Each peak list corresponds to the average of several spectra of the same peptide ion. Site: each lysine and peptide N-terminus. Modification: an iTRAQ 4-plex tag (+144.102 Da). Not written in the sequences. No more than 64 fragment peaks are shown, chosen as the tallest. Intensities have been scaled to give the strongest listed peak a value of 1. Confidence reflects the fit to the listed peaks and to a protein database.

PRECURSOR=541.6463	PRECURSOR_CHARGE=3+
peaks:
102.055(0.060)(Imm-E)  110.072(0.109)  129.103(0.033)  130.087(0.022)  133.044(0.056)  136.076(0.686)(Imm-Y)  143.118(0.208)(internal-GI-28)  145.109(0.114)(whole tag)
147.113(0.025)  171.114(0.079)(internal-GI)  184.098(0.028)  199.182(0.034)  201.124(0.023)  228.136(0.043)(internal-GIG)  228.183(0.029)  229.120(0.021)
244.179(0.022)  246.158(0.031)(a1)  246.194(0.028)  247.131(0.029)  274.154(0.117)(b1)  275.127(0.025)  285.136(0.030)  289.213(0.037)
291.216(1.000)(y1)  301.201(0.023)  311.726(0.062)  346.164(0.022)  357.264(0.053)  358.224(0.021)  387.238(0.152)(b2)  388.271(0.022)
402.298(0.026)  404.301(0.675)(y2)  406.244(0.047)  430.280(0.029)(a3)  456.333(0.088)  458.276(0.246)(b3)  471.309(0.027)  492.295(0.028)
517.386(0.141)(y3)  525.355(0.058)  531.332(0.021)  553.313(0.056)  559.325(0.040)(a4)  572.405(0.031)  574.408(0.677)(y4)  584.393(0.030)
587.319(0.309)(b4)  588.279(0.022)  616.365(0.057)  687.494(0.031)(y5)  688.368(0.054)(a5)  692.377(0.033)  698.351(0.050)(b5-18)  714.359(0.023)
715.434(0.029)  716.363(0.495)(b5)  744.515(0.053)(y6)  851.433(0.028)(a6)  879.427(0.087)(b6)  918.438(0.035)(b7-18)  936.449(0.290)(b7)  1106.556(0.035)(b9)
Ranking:
* ELAEEYGIGLIK | confident, 99%
Theoretical neutral mass: 1621.9171 Da
Share of listed intensity explained: 81%
Cleavages seen: 11 of 11
Residues whose order the peaks leave open: none

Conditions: The sample analysed here came from Plasmodium falciparum. The peptide ions were fragmented by HCD.